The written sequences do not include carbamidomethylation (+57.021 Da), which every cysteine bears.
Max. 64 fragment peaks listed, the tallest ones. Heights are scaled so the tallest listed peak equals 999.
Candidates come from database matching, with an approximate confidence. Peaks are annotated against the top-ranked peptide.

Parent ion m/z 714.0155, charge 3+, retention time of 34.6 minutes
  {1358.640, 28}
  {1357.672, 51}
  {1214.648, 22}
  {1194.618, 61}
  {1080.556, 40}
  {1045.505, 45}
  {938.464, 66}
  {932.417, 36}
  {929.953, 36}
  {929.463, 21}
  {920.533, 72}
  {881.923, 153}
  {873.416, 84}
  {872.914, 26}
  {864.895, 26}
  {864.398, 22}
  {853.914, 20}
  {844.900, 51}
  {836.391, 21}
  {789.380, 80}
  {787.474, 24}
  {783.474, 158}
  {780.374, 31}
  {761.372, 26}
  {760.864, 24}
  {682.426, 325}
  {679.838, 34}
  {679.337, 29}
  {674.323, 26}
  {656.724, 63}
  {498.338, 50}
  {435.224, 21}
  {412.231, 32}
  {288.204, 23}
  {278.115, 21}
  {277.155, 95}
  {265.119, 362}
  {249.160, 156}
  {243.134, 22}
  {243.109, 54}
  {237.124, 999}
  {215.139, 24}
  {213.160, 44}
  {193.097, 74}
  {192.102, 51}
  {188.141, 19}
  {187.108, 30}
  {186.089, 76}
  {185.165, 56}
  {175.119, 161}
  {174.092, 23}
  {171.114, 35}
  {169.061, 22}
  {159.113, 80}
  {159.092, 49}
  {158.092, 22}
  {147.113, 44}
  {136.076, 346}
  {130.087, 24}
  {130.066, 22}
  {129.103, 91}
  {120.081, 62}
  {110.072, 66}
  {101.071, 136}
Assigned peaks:
- 175.12: y1
- 288.20: y2
- 498.34: y4
- 682.43: y6
- 783.47: y7
- 920.53: y8
- 1080.56: y9
- 1357.67: y11
- 679.34: y11++
- 760.86: y12++
- 789.38: y13++
- 881.92: y15++
- 938.46: y16++
- 265.12: b2
- 435.22: b4
- 158.09: y1-NH3
- 780.37: y13-H2O++
- 844.90: y14-NH3++
- 872.91: y15-H2O++
- 873.42: y15-NH3++
- 929.46: y16-H2O++
- 929.95: y16-NH3++
- 237.12: a2
- 171.11: internal-IG
- 186.09: internal-GQ
- 243.11: internal-GQG
- 249.16: internal-YI-CO
- 277.16: internal-YI
- 278.12: internal-YN
- 101.07: imm Q
- 110.07: imm H
- 136.08: imm Y
- 679.84: y11++ iso1
- 761.37: y12++ iso1
Peptide call: TYIGQGYYNCHTPSPILR (prob. 0.99)
Calculated mass: 2139.0208 Da | Backbone bonds with an ion: 13 of 17 | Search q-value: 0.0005 | Neutral mass: 2139.025 Da | Residues whose order the peaks leave open: T1-Y2, Y8-N9, P13-S14, P15-I16

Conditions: Digestion enzyme: trypsin. Note that the data were acquired on Q Exactive HF with HCD fragmentation.